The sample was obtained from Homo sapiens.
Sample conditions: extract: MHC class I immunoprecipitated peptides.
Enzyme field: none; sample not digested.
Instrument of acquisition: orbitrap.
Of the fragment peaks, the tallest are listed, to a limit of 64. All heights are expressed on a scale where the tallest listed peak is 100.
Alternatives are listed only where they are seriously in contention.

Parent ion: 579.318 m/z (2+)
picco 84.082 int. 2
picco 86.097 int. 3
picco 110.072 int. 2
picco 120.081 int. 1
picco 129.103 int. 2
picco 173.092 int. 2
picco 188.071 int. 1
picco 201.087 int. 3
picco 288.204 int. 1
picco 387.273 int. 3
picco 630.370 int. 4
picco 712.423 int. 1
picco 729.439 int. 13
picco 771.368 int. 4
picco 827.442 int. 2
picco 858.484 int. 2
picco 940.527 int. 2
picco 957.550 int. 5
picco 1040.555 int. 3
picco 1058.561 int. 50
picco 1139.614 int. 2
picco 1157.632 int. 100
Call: AELDGRELRV - 0.90
PTMs: none
Chemical formula: C48H84N16O17
Explained intensity: 67%
Backbone bonds with an ion: 4 of 9
Ions assigned:
m/z 387.273: y3
m/z 729.439: y6
m/z 957.550: y8
m/z 201.087: b2
m/z 771.368: b7
m/z 1040.555: b9
m/z 827.442: y7-NH3
m/z 940.527: y8-NH3
m/z 173.092: a2
m/z 1157.632: prec
m/z 86.097: immonium L/I